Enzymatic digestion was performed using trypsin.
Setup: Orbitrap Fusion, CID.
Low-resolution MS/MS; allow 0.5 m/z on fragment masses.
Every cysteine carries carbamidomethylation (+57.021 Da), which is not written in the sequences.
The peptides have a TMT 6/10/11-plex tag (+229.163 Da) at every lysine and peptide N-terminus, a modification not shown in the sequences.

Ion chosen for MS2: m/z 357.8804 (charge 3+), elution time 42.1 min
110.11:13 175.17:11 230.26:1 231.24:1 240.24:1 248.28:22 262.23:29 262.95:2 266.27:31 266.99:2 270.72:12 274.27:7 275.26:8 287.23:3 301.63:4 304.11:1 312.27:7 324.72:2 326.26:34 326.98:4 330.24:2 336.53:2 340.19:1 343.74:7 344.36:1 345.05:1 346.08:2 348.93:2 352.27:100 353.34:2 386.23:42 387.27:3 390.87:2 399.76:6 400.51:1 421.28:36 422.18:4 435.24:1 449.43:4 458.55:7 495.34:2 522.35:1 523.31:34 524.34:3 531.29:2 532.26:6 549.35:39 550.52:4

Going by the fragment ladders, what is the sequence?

Precursor m/z 357.8804, charge 3+, neutral mass 1070.619 Da.

Starting from water plus a proton (19.018), the y series reads from the C-terminus:
y1 175.17: +156.15 = R
y2 274.27: +99.10 = V
y3 421.28: +147.01 = F
y4 549.35: +128.07 = Q
From the end of the y ladder to the whole peptide (MH+): 522.28 = a gap consistent with H + R, after taking off the terminal +229.16

b ions read from the N-terminal end; the starting point is a proton (1.007):
b1 287.23: +286.22 = G with the terminal +229.16
b2 386.23: +99.00 = V
b3 523.31: +137.08 = H

The matched sequence, GVHQFVR, has a theoretical mass of 1070.619 Da.

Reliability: 99%
Assigned peaks: 110.11: H immonium, 175.17: y1, 262.23: b3^2, 274.27: y2, 275.26: y4^2, 287.23: b1, 326.26: b4^2, 343.74: y5^2, 352.27: prec-H2O^3, 386.23: b2, 387.27: b2 iso1, 399.76: b5^2, 421.28: y3, 422.18: y3 iso1, 449.43: b6^2, 523.31: b3, 524.34: b3 iso1, 549.35: y4, 550.52: y4 iso1